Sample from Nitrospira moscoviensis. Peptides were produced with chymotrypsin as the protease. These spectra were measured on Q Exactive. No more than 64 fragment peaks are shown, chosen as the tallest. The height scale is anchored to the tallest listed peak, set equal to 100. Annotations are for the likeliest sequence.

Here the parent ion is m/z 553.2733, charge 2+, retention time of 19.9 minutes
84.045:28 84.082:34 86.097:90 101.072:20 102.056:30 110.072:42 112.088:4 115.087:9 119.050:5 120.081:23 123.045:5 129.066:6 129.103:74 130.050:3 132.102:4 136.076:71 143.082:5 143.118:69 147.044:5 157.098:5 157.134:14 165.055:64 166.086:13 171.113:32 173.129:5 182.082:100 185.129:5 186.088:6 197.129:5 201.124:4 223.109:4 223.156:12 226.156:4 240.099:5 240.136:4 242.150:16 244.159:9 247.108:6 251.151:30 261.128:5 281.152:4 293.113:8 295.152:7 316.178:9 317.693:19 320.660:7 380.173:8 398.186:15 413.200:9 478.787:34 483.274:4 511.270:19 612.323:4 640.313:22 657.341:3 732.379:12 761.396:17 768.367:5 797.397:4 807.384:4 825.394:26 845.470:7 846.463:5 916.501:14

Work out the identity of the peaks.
{"182.08": "y1+ +Y", "281.15": "y2+ +V", "251.15": "b2+ +HL", "398.19": "b3+ +M[+15.9949]", "511.27": "b4+ +L", "640.31": "b5+ +E", "320.66": "b5++", "768.37": "b6+ +Q", "825.39": "b7+ +G", "413.20": "b7++", "380.17": "b3-H2O+", "761.40": "b7-CH4SO+", "807.38": "b7-H2O+", "223.16": "a2+", "483.27": "a4+", "797.40": "a7+", "129.10": "internal GV-CO", "157.10": "internal GV", "186.09": "internal QG", "261.13": "internal LM[+15.9949]", "84.05": "immonium E-H2O", "86.10": "immonium L/I", "101.07": "immonium Q", "102.06": "immonium E", "110.07": "immonium H", "136.08": "immonium Y"}

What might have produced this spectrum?
HLM[+15.9949]LEQGVY, 99%